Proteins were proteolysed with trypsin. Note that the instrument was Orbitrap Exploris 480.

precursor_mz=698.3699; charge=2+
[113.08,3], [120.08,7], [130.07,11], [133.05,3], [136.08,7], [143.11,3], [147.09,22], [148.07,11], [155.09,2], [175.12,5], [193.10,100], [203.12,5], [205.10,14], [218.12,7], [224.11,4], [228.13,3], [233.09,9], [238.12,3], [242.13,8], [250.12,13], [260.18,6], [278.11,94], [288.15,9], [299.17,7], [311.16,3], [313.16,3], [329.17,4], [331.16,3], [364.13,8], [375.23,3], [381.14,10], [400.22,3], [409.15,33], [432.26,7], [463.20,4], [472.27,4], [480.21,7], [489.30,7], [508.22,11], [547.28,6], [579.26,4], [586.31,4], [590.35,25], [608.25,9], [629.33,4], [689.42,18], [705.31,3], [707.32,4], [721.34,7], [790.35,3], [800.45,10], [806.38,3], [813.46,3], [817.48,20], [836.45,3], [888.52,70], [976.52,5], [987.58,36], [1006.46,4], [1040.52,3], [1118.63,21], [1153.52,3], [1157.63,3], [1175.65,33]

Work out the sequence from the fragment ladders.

With m/z 698.3699 and charge 2+, the precursor has a neutral mass of 1394.725 Da.

y series, read from the C-terminus, beginning at water plus a proton (19.018):
y 489.30: +470.28 = a gap that this step does not resolve
y 590.35: +101.05 = T
y 689.42: +99.07 = V
y 817.48: +128.06 = Q
y 888.52: +71.04 = A
y 987.58: +99.06 = V
y 1118.63: +131.05 = M
y 1175.65: +57.02 = G
How far from the last y ion to MH+? 220.08 = Y with the terminal +57.02

From a start of one proton (1.007), the b ions read from the N-terminal end:
b2 278.11: +277.10 = possibly N + Y
b3 409.15: +131.04 = M
b4 508.22: +99.07 = V
b5 579.26: +71.04 = A
b6 707.32: +128.06 = Q
b7 806.38: +99.06 = V

Combined: [Carbamidomethyl]-YGMVAQVT[470.28 Da]. These steps give only the mass of each gap.

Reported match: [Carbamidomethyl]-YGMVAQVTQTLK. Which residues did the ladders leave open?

Gap 470.28 -> QTLK (470.285)
Total: 1394.723 Da calculated, 1394.725 Da from the precursor.

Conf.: 0.85
Explained peaks:
  136.08 imm(Y)
  193.10 a1
  250.12 a2
  278.11 b2
  331.16 internal TQT
  400.22 internal AQVT
  409.15 b3
  489.30 y4
  508.22 b4
  579.26 b5
  590.35 y5
  689.42 y6
  707.32 b6
  800.45 y7-NH3
  806.38 b7
  817.48 y7
  888.52 y8
  987.58 y9
  1118.63 y10
  1157.63 y11-H2O
  1175.65 y11